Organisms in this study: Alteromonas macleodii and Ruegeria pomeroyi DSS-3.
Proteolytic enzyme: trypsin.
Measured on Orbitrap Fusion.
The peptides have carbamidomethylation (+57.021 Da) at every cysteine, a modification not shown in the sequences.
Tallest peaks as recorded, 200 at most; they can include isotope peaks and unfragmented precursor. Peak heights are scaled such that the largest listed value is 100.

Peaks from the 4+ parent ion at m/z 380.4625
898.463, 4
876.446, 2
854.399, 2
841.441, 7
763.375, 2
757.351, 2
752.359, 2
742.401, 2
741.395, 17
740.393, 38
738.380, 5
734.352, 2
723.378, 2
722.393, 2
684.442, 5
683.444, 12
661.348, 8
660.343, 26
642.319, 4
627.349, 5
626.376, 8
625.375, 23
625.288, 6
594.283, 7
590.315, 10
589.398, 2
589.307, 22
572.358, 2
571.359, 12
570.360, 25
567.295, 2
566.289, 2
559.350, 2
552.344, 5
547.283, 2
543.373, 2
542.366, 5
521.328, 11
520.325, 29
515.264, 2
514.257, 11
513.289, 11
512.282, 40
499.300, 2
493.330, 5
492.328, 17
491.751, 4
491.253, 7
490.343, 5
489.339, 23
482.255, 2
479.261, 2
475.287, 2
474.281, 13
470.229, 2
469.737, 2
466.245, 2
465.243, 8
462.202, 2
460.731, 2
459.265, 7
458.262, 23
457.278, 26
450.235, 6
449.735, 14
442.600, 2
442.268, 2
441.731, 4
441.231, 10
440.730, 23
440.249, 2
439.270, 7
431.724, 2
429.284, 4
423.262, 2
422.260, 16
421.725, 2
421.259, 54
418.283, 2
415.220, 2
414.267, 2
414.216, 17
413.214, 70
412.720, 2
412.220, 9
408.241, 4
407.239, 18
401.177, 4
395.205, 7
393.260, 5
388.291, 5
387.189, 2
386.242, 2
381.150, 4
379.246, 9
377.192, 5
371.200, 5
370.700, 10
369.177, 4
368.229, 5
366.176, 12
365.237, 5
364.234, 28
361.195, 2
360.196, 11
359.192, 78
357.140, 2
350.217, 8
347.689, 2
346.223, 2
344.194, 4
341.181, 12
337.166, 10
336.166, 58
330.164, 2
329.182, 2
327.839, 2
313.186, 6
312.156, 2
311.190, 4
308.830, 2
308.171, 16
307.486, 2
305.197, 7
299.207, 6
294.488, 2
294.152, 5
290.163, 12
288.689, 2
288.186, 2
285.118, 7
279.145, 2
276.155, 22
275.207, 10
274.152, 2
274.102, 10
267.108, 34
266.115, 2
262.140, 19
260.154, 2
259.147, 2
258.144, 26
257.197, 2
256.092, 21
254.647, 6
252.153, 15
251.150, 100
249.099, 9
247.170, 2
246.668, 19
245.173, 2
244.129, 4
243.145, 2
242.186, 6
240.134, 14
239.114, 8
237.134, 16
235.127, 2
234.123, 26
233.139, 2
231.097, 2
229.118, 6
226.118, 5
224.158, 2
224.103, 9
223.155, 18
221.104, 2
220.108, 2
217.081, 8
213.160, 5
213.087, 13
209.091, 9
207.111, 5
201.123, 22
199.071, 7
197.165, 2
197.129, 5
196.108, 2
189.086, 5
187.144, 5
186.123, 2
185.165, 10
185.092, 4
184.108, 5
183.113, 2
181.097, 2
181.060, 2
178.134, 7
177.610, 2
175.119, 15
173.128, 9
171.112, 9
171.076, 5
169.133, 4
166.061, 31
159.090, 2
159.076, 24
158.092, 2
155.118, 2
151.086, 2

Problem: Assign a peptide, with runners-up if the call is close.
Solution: {"IHLGVTGTDLVHEK": 0.99}

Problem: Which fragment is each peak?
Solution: 251.15 b2, 413.21 y3, 421.26 b4, 512.28 y4, 740.39 y6, 520.33 b5, 364.23 b3, 258.14 y2-H2O, 440.73 y8-H2O²⁺, 276.16 y2, 256.09 internal-GTD-H2O, 223.16 a2, 407.24 internal-HLGV, 741.40 y6 iso1, 492.33 a5, 414.22 y3 iso1, 308.17 internal-HLG, 422.26 b4 iso1, 252.15 b2 iso1, 449.74 y8²⁺, 366.18 internal-VHE, 521.33 b5 iso1, 513.29 y4 iso1, 274.10 internal-GTD, 370.70 y6²⁺, 441.23 y8-H2O²⁺ iso1, 412.22 y7-H2O²⁺, 350.22 internal-LVH, 465.24 internal-DLVH, 395.21 y3-H2O, 491.25 y9-H2O²⁺, 841.44 y7, 450.24 y8²⁺ iso1, 313.19 y5²⁺, 207.11 y3²⁺, 493.33 a5 iso1, 371.20 y6²⁺ iso1, 365.24 b3 iso1, 393.26 a4, 311.19 b6²⁺, 491.75 y9-H2O²⁺ iso1, 441.73 y8-H2O²⁺ iso2, 408.24 internal-HLGV iso1, 898.46 y8, 412.72 y7-H2O²⁺ iso1, 330.16 internal-TDL, 479.26 internal-LVHE, 346.22 b3-H2O, 259.15 y2-H2O iso1, 415.22 y3 iso2, 742.40 y6 iso2, 233.14 b2-H2O, 387.19 internal-GTDL, 423.26 b4 iso2, 312.16 internal-TDL-H2O, 466.25 internal-DLVH iso1, 224.16 a2 iso1
Probably mixed in: KGISALIVPDK, 3+, precursor 380.90. Ions: 186.12 b2, 262.14 y2, 299.21 b3, 359.19 y3, 386.24 b4, 457.28 b5, 458.26 y4, 570.36 b6, 683.44 b7